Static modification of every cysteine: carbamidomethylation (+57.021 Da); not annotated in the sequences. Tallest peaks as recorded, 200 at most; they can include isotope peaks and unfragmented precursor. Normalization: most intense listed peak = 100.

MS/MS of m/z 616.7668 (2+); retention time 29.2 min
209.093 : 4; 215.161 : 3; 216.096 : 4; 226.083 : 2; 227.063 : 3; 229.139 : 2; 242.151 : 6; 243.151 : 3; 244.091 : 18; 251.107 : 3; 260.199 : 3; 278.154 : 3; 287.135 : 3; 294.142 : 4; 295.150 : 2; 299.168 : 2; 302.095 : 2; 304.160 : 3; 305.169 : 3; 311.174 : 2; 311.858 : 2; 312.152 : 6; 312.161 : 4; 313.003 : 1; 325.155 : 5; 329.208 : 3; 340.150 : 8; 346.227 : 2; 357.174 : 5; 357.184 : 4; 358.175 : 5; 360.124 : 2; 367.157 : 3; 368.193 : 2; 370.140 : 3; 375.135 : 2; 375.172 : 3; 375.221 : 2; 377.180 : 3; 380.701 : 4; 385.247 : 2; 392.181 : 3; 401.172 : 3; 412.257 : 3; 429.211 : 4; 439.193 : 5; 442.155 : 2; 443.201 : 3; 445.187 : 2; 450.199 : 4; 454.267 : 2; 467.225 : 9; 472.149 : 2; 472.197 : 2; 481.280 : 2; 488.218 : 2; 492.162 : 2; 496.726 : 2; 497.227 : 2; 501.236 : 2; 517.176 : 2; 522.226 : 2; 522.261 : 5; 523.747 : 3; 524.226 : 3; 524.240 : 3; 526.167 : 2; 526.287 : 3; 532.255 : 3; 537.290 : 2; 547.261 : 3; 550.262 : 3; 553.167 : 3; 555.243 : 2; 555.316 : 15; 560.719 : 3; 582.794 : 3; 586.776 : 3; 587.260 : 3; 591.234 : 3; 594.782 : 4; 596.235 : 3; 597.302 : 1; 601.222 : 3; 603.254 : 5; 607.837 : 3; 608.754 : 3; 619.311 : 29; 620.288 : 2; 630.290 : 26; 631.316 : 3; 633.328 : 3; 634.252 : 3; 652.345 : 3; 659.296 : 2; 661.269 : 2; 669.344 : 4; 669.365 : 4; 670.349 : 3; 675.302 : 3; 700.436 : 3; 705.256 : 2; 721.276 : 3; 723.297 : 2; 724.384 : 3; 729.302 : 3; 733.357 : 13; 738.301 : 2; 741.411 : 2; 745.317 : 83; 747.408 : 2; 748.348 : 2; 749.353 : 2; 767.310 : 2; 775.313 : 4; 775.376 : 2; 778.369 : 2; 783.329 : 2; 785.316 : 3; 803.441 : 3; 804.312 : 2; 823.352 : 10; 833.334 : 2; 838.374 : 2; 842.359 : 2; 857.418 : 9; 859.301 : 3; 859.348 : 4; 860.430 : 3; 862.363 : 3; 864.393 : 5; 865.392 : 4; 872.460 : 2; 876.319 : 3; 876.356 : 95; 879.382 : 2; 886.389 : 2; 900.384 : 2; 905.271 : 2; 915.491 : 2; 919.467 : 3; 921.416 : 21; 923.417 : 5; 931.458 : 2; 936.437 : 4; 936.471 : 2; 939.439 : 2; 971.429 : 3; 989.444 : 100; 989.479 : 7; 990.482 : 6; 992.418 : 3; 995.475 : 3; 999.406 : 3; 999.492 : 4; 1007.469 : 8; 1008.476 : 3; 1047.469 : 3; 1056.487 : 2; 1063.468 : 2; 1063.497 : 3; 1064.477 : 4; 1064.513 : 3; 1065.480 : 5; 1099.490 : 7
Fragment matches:
m/z 989.444: y(7)
m/z 876.356: y(6)
m/z 745.317: y(5)
m/z 630.290: y(4)
m/z 244.091: b(2)
m/z 467.225: y(3)
m/z 340.150: b(3)-NH3
m/z 1099.490: y(8)-H2O
m/z 603.254: b(5)
m/z 357.174: b(3)
m/z 216.096: a(2)
m/z 450.199: y(3)-NH3
m/z 287.135: y(2)-NH3
m/z 227.063: b(2)-NH3
m/z 971.429: y(7)-H2O
m/z 304.160: y(2)
m/z 226.083: b(2)-H2O
m/z 488.218: b(4)
Peptide matches: {"DQLMDYYER": "almost certain"}
Chemical formula: C53H77N13O19S | Monoisotopic mass: 1231.5179 Da | Error: +0.9 ppm | Share of listed intensity explained: 43% | Bond coverage: 6 of 8 | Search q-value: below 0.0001 | Protein match: Acetyl-CoA hydrolase/transferase family protein (BruAb1_1062, Q57D74) | Residues: 458-466 | Protein's organism: Brucella abortus
Probably co-isolated: AVAAGMNPM(+15.99)DLK/2 at m/z 617.30, with b(3) 242.151, y(2) 260.199, y(4) 522.261, y(5) 619.311, y(6) 733.357, y(7) 864.393, y(8) 921.416, y(10) 1063.497

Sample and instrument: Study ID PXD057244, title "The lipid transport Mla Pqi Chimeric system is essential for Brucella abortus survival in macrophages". The specimen is from Brucella abortus. Digest: trypsin. Note that the instrument was timsTOF Pro.